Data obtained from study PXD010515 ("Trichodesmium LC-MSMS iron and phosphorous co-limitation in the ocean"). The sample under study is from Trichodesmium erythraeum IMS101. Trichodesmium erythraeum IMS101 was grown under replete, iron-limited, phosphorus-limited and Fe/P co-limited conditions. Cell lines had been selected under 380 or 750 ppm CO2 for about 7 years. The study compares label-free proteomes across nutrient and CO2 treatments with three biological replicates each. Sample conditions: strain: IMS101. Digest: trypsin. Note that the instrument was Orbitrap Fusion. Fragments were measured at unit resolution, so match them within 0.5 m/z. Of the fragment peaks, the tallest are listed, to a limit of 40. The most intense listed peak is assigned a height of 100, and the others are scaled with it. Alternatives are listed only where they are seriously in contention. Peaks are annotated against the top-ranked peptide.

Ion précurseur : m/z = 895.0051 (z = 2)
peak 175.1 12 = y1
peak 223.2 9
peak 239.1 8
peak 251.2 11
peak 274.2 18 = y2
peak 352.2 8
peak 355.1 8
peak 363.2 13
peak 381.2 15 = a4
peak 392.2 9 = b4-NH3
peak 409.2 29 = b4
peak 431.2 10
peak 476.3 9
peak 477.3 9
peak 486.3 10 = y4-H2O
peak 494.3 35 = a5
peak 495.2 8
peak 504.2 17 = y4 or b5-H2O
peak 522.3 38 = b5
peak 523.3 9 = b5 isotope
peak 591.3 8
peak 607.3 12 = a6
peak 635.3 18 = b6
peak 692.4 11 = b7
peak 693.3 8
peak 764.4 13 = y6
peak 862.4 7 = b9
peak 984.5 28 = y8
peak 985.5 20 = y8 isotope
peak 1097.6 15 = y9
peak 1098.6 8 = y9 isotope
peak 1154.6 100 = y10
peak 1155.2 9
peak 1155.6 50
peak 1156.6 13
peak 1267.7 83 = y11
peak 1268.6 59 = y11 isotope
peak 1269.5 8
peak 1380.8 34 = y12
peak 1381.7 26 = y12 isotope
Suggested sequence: LGTHLLGLGYLFTEVR, probability 99%
Monoisotopic mass: 1787.9934 Da | Share of listed intensity explained: 77% | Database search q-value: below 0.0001 | Species: Trichodesmium erythraeum | Neutral mass: 1787.996 Da